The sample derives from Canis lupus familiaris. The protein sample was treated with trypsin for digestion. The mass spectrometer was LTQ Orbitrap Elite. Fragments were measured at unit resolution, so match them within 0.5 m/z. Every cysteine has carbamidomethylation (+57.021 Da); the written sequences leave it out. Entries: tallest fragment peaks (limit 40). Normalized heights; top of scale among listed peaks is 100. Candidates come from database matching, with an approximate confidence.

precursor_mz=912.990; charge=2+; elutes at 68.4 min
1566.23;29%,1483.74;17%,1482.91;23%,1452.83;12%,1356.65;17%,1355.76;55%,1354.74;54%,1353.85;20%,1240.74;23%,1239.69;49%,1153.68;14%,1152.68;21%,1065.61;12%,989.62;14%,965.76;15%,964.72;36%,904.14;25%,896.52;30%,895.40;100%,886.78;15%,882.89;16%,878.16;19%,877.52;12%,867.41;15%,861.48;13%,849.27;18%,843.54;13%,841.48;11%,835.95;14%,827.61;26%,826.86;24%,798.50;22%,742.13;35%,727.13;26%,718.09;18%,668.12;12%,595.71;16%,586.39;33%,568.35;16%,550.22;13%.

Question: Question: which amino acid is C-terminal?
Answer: Lysine [K].

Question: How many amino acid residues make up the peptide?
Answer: Peptide length = 18 residues.

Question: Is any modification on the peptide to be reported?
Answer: Negative.

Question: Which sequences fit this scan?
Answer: ATGLKDSSTGANSYVIIK
Confidence: confident

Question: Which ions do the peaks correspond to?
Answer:
568.35 b6-H2O
586.39 b6
727.13 b15^2+
742.13 y14^2+
798.50 y15^2+
843.54 b9-H2O
861.48 b9
877.52 y17^2+
904.14 prec-H2O^2+
964.72 y9
965.76 y9 isotope
989.62 b11
1065.61 y10
1152.68 y11
1153.68 y11 isotope
1239.69 y12
1240.74 y12 isotope
1353.85 b14
1354.74 y13
1355.76 y13 isotope
1452.83 b15
1482.91 y14
1483.74 y14 isotope

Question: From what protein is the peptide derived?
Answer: Calpain-5 (CAPN5, A0A8C0P1B0), residues 526 to 543.

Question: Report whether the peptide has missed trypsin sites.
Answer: 1, located after K5.

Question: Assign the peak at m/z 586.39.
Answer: That's b6 at m/z 586.39, in other words the first 6 residues (ATGLKD), charge 1+.